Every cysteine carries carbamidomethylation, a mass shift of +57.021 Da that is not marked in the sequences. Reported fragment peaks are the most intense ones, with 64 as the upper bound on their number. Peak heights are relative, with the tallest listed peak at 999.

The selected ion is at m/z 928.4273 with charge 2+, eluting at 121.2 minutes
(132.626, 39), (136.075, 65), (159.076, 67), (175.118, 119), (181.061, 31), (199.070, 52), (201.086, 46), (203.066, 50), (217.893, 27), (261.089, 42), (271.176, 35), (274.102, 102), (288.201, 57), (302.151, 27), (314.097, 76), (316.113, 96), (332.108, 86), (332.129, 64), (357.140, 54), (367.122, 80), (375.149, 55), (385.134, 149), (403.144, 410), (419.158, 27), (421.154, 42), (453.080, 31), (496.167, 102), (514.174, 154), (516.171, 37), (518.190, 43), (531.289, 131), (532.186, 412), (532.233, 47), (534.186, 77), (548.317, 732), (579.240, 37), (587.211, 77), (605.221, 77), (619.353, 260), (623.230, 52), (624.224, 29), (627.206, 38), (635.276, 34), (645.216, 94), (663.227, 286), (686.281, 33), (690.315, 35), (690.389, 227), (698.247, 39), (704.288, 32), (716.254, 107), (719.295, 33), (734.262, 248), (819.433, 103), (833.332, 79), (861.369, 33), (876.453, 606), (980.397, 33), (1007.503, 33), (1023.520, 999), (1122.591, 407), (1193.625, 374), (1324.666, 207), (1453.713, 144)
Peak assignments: 1023.520 y9, 548.317 y4, 876.453 y8, 532.186 b5, 403.144 b4, 1122.591 y10, 1193.625 y11, 663.227 b6, 619.353 y5, 734.262 b7, 690.389 y6, 1324.666 y12, 514.174 b5-18, 385.134 b4-18, 1453.713 y13, 531.289 y4-17, 175.118 y1, 716.254 b7-18, 819.433 y7, 274.102 int(SDA), 316.113 int(DAE), 645.216 b6-18, 332.108 b3, 833.332 b8, 314.097 b3-18, 136.075 imm. Y, 288.201 y2, 375.149 a4, 199.070 b2-18, 203.066 int(SD), 201.086 int(AE), 261.089 int(EM), 271.176 y2-17, 980.397 b9, 302.151 int(MAV)
Top hit: [Acetyl]-SSDAEMAVFGEAAPYLR (very strong)
Mods: acetylation on the N-terminus; Residues the ladder does not order: S1-D3, P14-Y15

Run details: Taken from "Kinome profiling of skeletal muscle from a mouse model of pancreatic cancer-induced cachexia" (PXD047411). Sampled organism(s): Mus musculus. Sample details: strain: C57BL/6J; material: quadriceps muscle; extract: multiplexed kinase inhibitor bead enrichment. The sample was digested using trypsin. The mass spectrometer used was Q Exactive HF, with HCD as the fragmentation method.